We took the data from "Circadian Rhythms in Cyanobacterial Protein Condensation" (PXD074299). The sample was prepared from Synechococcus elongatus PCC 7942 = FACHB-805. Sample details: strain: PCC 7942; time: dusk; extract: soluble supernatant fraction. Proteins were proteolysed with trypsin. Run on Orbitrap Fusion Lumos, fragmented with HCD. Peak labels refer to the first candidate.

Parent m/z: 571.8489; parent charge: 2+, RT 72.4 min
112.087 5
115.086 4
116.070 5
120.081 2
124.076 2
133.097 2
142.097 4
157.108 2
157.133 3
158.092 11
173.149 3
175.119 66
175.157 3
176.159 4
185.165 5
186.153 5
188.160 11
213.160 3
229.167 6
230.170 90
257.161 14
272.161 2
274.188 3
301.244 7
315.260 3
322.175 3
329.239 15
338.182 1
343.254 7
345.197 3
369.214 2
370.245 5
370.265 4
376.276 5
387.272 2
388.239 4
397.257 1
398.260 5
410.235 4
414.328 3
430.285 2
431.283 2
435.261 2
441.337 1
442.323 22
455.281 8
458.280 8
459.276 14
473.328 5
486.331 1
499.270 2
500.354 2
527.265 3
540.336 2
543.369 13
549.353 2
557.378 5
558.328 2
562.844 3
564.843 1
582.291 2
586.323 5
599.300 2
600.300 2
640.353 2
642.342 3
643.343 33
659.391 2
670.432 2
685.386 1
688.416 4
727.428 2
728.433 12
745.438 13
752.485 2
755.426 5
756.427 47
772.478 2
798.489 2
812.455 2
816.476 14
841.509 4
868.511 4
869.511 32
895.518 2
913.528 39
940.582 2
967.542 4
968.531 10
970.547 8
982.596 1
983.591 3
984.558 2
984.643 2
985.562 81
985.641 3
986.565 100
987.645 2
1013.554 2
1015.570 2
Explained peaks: 175.12 y1, 274.19 y2, 387.27 y3, 500.35 y4, 557.38 y5, 688.42 y6, 745.44 y7, 816.48 y8, 398.26 b2, 455.28 b3, 586.32 b4, 643.34 b5, 756.43 b6, 869.51 b7, 157.11 y1-H2O, 158.09 y1-NH3, 257.16 y2-NH3, 370.25 y3-NH3, 370.27 a2, 558.33 a4, 728.43 a6, 841.51 a7, 562.84 precursor-H2O^2+, 112.09 Imm-R-NH3, 230.17 cleaved tag
Interpretation: [TMT6plex]-PAGMGLLVR
Confidence: 99%
PTMs: a TMT 6/10/11-plex tag on the N-terminus
Formula: C48[13C]4H92N13[15N]O12S
Calculated monoisotopic mass: 1141.6844 Da
Precursor mass error: -1.0 ppm
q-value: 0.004
Measured neutral mass: 1141.683 Da